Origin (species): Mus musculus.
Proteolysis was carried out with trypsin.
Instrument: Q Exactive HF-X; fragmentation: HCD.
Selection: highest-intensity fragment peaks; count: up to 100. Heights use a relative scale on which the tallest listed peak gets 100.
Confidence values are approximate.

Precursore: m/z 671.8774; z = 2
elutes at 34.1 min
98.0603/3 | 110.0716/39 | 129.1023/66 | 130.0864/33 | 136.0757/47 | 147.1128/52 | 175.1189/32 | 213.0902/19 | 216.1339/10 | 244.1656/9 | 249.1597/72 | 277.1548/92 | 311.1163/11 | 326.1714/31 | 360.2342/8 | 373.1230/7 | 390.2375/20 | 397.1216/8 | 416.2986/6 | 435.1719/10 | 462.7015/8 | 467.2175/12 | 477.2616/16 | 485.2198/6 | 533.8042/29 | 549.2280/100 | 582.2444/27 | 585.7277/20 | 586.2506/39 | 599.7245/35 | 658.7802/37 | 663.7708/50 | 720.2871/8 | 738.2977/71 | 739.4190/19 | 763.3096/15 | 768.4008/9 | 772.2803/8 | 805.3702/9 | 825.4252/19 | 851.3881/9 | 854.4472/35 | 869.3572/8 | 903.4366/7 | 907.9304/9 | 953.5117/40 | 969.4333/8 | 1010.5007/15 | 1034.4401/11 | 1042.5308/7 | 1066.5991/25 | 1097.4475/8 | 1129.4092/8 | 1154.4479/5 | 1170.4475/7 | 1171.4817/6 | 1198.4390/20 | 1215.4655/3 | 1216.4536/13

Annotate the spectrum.
mz,ion
110.0716,imm H
129.1023,y1-H2O+
130.0864,y1-NH3+
136.0757,imm Y
147.1128,y1+
249.1597,a2+
277.1548,b2+
390.2375,b3+
416.2986,y3+
477.2616,y8++
533.8042,y9++
739.4190,y6+
854.4472,y7+
953.5117,y8+
1066.5991,y9+

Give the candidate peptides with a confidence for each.
YLIVDEGHRIK 0.99

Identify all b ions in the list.
b2 and b3.

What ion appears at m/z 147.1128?
At m/z 147.1128: y1+, corresponding to the last residue (K), charge 1+.

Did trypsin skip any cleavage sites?
missed=1; after R9.